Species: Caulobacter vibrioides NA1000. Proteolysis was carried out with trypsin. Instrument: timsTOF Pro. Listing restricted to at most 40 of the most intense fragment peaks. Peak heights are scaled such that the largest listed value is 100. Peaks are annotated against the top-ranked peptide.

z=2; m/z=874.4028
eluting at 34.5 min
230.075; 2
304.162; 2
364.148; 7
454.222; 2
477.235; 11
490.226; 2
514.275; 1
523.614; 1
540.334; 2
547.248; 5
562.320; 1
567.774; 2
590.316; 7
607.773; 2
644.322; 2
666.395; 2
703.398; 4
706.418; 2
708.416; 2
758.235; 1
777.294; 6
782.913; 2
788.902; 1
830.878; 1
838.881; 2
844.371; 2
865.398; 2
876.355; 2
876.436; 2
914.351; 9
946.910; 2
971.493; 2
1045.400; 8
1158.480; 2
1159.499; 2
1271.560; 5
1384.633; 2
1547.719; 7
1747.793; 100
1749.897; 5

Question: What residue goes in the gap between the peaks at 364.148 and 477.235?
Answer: Observed 113.087, residue mass 113.084, matched to leucine or isoleucine (L/I).

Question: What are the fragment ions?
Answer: y(2)+ = 304.162, y(4)+ = 490.226, y(5)+ = 547.248, y(7)+ = 777.294, y(8)+ = 914.351, y(9)+ = 1045.400, y(10)+ = 1158.480, y(11)+ = 1271.560, y(12)+ = 1384.633, y(13)+ = 1547.719, y(14)++ = 838.881, b(3)+ = 364.148, b(4)+ = 477.235, b(5)+ = 590.316, b(6)+ = 703.398, b(8)+ = 971.493, a(5)+ = 562.320, precursor-H2O++ = 865.398, precursor+ = 1747.793, internal-DGG = 230.075

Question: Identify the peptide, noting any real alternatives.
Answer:
- AEYILLMHDDGGEER, 0.99

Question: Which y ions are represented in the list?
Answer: y2, y4, y5, y7, y8, y9, y10, y11, y12, y13 and y14.

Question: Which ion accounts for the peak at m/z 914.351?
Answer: mz=914.351; ion=y(8)+; description=the last 8 residues (HDDGGEER), charge 1+

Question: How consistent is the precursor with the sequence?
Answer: Against the calculated m/z of 874.4014, the error is +1.6 ppm.